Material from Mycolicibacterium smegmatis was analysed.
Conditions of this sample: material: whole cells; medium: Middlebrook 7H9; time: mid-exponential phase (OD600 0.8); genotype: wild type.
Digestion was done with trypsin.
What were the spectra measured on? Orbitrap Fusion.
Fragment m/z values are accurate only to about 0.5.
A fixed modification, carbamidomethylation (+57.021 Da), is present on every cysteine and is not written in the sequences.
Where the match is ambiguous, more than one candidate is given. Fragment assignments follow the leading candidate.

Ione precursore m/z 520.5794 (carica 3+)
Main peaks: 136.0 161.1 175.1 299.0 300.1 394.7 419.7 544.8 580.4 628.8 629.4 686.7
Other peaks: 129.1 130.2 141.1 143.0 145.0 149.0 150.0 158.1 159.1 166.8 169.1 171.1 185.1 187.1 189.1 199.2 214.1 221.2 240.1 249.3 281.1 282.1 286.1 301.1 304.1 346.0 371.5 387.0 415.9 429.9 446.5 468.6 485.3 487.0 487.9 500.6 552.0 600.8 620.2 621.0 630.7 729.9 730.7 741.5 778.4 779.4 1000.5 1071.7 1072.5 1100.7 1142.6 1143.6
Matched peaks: {"175.1": "y1 +R", "485.3": "y3 +YF", "394.7": "y5^2 +RF", "544.8": "y8^2 +AND", "580.4": "y9^2 +A", "628.8": "y10^2 +P", "419.7": "y10^3", "686.7": "y11^2 +D", "729.9": "y12^2 +S", "189.1": "b2 +TS", "304.1": "b3 +D", "158.1": "y1-NH3", "171.1": "b2-H2O", "286.1": "b3-H2O", "161.1": "a2", "136.0": "Imm-Y"}
Call: TSDPAANDRFYFR
Probability correct: 99%
Modified residues: none
Elemental formula: C69H98N20O22
Precursor mass error: -0.1 ppm
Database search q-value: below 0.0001
Measured neutral mass: 1558.716 Da